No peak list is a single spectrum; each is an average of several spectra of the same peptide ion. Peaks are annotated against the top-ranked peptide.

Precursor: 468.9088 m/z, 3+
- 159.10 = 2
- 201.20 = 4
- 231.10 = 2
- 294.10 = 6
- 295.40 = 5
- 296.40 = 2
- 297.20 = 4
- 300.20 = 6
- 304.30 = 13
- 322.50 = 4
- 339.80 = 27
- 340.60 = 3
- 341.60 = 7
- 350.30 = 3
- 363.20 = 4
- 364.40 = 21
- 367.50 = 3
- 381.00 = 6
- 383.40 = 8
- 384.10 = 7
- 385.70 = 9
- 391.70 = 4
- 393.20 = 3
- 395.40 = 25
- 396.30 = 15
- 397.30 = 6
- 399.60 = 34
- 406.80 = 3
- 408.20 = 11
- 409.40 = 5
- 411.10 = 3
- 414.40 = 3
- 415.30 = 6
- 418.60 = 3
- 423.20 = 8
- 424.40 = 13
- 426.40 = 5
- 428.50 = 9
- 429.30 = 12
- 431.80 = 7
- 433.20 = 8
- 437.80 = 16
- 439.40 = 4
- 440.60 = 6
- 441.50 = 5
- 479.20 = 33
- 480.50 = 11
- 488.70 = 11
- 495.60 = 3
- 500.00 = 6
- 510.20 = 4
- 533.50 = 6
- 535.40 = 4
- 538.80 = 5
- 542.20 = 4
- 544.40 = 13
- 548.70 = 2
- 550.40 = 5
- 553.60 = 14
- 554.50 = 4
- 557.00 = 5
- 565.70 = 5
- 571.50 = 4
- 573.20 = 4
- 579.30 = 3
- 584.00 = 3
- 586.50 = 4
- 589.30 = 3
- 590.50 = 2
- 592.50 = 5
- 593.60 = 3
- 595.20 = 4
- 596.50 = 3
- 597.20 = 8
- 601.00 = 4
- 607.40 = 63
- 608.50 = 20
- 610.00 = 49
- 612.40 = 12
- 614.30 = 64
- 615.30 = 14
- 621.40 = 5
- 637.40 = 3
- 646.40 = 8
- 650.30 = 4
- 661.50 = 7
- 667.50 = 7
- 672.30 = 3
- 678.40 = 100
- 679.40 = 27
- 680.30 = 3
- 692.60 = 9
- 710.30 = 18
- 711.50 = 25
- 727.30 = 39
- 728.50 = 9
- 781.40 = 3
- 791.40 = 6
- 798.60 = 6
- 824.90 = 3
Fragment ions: y3 +NFK (408.20) | y4 +A (479.20) | y5 +Q (607.40) | y5^2 (304.30) | y6 +A (678.40) | y6^2 (339.80) | y7 +L (791.40) | y9^2 +NA (488.70) | y10^2 +E (553.60) | y11^2 +L (610.00) | b3 +ADL (300.20) | b4 +E (429.30) | b6 +NA (614.30) | b7 +L (727.30) | b7^2 (364.40) | b8^2 +A (399.60) | y10-18^2 (544.40) | y5 isotope (608.50) | b6 isotope (615.30) | y6 isotope (679.40)
Plausible peptides: {"ADLENALAQANFK": 0.99}
Chemical formula: C61H97N17O21; Explained intensity: 55%; Bonds covered: 8 of 12; Protein's organism: Schizosaccharomyces pombe

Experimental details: The biological source of the sample is Schizosaccharomyces pombe. The technique used to fragment the peptides was CID. Low-resolution MS/MS; allow 0.5 m/z on fragment masses.